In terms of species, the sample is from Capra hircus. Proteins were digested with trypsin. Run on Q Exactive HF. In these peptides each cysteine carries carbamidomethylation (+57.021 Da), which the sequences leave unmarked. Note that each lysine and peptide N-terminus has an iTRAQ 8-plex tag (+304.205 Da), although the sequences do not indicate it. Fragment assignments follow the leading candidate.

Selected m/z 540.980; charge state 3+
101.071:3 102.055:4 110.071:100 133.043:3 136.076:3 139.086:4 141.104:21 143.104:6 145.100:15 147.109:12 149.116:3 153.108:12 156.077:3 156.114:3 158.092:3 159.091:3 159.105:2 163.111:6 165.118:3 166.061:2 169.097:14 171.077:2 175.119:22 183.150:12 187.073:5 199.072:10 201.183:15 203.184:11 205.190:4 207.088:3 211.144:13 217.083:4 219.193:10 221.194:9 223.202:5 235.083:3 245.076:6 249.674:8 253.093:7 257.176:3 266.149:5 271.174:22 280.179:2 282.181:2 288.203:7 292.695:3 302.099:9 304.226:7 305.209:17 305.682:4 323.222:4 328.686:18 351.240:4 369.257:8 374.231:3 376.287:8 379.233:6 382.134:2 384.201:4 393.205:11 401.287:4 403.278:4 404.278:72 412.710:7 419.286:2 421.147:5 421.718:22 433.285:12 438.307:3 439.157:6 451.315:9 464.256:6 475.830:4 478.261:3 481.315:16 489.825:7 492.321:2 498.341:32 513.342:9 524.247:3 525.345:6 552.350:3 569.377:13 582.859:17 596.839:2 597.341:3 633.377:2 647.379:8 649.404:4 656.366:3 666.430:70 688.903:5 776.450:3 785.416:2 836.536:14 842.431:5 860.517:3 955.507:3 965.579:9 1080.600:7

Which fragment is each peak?
102.055	Imm-E
110.071	Imm-H
141.104	int(PA-CO)
158.092	y1-NH3
169.097	int(PA)
175.119	y1
183.150	int(LP-CO)
187.073	int(EG)
211.144	int(LP)
217.083	int(N[+0.9840]E-CO)
245.076	int(N[+0.9840]E)
249.674	y4 2+
253.093	int(HN[+0.9840])
266.149	int(PAP)
271.174	b2 2+
282.181	int(LPA)
288.203	y2
302.099	int(N[+0.9840]EG)
328.686	b3 2+
376.287	a1
379.233	int(LPAP)
382.134	int(HN[+0.9840]E)
384.201	b4-H2O 2+
393.205	b4 2+
401.287	y3
404.278	b1
412.710	b5-H2O 2+
421.718	b5 2+
439.157	int(HN[+0.9840]EG)
478.261	b6 2+
481.315	y4-NH3
492.321	int(PAPII)
498.341	y4
513.342	a2
552.350	y5-NH3
569.377	y5
649.404	y6-NH3
656.366	b3
666.430	y6
785.416	b4
836.536	y8
842.431	b5
955.507	b6
965.579	y9
1080.600	y10

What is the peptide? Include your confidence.
  VHN[+0.9840]EGLPAPIIR 99%

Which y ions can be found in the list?
y1, y2, y3, y4, y5, y6, y8, y9 and y10.

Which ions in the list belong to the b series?
b1, b2, b3, b4, b5 and b6.